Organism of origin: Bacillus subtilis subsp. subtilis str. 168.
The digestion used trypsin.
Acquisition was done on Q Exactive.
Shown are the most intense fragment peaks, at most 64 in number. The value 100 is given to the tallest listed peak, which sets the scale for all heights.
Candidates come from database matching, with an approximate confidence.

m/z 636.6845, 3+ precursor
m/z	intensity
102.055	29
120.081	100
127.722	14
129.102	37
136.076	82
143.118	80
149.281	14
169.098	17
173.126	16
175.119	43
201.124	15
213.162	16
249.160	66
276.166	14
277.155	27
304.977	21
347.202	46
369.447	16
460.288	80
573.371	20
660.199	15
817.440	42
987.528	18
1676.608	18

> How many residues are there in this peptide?
17 residues in total.

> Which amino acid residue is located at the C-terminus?
It is arginine (R).

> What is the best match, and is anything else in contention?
{"YILSLTTEGIDEILATR": "very strong"}

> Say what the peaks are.
102.06 [imm E], 136.08 [imm Y], 173.13 [int. LS-CO], 175.12 [y1], 201.12 [int. LS], 249.16 [a2], 276.17 [y2], 277.16 [b2], 347.20 [y3], 460.29 [y4], 573.37 [y5], 817.44 [y7]

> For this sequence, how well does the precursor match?
By calculation the m/z is 636.6823, which means an error of +3.4 ppm.